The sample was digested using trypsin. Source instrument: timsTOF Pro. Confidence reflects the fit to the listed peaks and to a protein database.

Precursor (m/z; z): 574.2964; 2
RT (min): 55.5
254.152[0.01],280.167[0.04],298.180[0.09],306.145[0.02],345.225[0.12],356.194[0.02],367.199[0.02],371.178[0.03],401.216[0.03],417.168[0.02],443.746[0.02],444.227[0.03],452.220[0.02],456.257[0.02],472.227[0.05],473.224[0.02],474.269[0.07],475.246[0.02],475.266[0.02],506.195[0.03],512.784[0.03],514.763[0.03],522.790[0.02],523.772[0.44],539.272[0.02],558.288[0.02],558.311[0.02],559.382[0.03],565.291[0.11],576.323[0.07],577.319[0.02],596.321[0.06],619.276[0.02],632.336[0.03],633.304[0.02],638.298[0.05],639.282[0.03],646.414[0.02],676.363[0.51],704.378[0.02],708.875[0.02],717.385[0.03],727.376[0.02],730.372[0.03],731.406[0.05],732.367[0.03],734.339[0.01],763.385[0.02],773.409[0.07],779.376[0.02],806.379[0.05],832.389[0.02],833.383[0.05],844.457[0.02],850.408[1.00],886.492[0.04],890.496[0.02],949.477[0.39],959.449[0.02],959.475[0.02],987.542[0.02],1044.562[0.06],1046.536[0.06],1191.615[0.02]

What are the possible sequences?
TPVC(+71.04)TTELGR
Reliability: firm
Other possibilities: nothing close

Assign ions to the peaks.
b3-H2O = 280.167, b3 = 298.180, y3 = 345.225, int(PVC(+71.04)) = 371.178, a4 = 444.227, y4-H2O = 456.257, b4 = 472.227, y4 = 474.269, y8^2 = 475.246, int(C(+71.04)TTE) = 506.195, y9-H2O^2 = 514.763, y9^2 = 523.772, y5-NH3 = 558.288, precursor-H2O^2 = 565.291, y6 = 676.363, y7-H2O = 832.389, y7-NH3 = 833.383, y7 = 850.408, y8 = 949.477, y9 = 1046.536

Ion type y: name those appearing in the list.
y3, y4, y6, y7, y8 and y9.

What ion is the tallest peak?
What appears at m/z 850.408 is y7, namely the last 7 residues (CTTELGR), charge 1+.